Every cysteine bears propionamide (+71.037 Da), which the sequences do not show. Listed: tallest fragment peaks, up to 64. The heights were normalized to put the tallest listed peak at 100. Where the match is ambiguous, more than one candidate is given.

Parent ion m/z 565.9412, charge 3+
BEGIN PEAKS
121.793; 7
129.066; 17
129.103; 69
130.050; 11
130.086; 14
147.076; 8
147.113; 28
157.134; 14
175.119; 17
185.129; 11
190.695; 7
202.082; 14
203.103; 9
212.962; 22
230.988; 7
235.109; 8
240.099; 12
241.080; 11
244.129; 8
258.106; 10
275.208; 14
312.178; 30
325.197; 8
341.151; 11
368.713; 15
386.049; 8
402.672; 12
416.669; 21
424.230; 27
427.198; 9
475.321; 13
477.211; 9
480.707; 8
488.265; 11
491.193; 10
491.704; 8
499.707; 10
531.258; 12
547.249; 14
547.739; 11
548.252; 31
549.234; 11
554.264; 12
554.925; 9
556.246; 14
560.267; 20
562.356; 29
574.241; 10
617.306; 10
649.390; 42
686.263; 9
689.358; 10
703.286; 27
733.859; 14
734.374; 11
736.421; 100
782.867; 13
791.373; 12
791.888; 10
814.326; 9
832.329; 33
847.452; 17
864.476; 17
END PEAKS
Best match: NDKSEEEQSSSSLKK - almost certain
Modified residues: none | Chemical formula: C67H114N20O31 | Error: +3.5 ppm | Backbone bonds with an ion: 11 of 14 | Observed mass: 1694.802 Da
Assigned peaks: 129.103 (y1-H2O), 130.086 (y1-NH3), 147.113 (y1), 202.082 (a2), 240.099 (int EQ-H2O), 244.129 (int DK), 258.106 (int EQ), 275.208 (y2), 325.197 (y6++), 341.151 (b3-NH3), 368.713 (y7++), 416.669 (b7++), 424.230 (y8-NH3++), 427.198 (b4-H2O), 475.321 (y4), 480.707 (b8++), 488.265 (y9-H2O++), 556.246 (b5-H2O), 560.267 (parent-NH3+++), 562.356 (y5), 574.241 (b5), 617.306 (y11-H2O++), 649.390 (y6), 686.263 (b6-NH3), 703.286 (b6), 733.859 (y13++), 736.421 (y7), 782.867 (y14-NH3++), 791.373 (y14++), 814.326 (b7-H2O), 832.329 (b7), 847.452 (y8-NH3), 864.476 (y8)

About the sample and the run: organism=Bos taurus. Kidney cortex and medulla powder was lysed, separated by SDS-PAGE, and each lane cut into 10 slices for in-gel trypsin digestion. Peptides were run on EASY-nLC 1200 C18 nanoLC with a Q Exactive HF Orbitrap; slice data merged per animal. Conditions of this sample: strain: German Holstein; material: kidney cortex and medulla; medium: total mixed ration, 15% crude protein. Protein cleavage by trypsin. The measurements were made on Q Exactive HF.